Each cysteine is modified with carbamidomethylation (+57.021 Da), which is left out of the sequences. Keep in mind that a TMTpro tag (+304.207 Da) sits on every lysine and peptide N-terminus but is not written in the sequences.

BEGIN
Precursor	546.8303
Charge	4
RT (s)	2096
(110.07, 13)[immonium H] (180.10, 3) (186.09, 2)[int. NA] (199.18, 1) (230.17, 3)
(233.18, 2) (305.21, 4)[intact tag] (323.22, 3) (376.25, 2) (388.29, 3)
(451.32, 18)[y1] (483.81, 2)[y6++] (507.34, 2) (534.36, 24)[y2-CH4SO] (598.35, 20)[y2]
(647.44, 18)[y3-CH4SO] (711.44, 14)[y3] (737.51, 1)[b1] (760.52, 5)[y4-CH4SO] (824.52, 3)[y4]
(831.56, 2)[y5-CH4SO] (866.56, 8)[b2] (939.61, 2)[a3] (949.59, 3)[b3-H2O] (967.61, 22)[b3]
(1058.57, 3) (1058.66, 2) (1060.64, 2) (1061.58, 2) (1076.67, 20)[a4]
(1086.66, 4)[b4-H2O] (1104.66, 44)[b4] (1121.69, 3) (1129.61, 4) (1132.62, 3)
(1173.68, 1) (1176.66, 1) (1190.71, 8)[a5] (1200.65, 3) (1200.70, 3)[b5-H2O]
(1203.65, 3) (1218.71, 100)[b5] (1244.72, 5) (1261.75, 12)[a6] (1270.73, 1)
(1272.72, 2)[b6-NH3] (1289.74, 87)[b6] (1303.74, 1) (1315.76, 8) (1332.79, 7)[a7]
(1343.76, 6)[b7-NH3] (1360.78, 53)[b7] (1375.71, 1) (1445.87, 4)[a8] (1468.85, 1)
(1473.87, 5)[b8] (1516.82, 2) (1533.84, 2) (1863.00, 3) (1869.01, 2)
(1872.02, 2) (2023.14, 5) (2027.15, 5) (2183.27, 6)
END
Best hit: KETHNAAIIM(ox)K (0.99)
Modifications: oxidation on M10
Formula: C78[13C]21H169N19[15N]6O26S
Monoisotopic mass: 2183.2918 Da
Intensity explained: 85%
Bond coverage: 10 of 10
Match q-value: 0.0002
Observed mass: 2183.292 Da
Order not shown by the fragments: none

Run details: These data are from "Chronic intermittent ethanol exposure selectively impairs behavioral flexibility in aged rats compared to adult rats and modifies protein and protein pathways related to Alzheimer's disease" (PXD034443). Sample organism: Rattus norvegicus. Peptides were generated by digestion with trypsin. What were the spectra measured on? Q Exactive HF.